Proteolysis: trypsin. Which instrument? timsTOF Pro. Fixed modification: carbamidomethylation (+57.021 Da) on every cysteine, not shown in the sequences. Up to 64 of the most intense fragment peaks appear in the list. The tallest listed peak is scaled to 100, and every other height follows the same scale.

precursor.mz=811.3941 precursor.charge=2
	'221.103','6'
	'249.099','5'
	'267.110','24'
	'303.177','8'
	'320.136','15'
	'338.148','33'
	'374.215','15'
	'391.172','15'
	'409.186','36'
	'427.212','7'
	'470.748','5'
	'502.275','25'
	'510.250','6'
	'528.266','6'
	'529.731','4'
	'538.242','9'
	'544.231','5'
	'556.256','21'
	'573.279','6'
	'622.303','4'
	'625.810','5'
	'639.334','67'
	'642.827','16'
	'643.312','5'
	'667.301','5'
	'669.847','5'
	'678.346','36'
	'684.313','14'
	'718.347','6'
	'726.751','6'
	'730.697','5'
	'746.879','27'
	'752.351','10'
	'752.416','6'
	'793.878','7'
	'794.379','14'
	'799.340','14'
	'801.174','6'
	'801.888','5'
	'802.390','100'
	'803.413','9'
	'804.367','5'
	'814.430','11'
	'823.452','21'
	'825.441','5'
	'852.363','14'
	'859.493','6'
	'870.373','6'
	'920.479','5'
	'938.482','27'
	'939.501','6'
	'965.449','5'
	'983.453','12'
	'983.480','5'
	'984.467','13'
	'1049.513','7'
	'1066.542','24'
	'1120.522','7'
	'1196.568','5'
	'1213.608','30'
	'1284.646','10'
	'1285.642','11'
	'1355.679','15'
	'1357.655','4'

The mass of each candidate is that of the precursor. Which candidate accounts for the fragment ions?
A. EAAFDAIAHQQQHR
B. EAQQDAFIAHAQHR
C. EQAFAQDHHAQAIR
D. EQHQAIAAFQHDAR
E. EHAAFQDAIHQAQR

E, peptide EHAAFQDAIHQAQR. The number of matched b and y ions is 2 for A, 2 for B, 1 for C, 1 for D and 23 for E.

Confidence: very strong
Ion assignments: 802.390 (precursor-H2O^2); 639.334 (y5); 409.186 (b4); 678.346 (y12^2); 338.148 (b3); 1213.608 (y10); 938.482 (y8); 746.879 (y13^2); 502.275 (y4); 1066.542 (y9); 267.110 (b2); 823.452 (y7); 556.256 (b5); 642.827 (y11^2); 391.172 (b4-H2O); 1355.679 (y12); 320.136 (b3-H2O); 374.215 (y3); 684.313 (b6); 799.340 (b7); 852.363 (b8-H2O); 983.453 (b9); 1285.642 (y11 13C); 1284.646 (y11); 538.242 (b5-H2O); 303.177 (y2); 1049.513 (y9-NH3); 1120.522 (b10); 427.212 (internal-HAAF); 870.373 (b8); 752.416 (y6); 965.449 (b9-H2O); 249.099 (b2-H2O); 920.479 (y8-H2O); 622.303 (y5-NH3)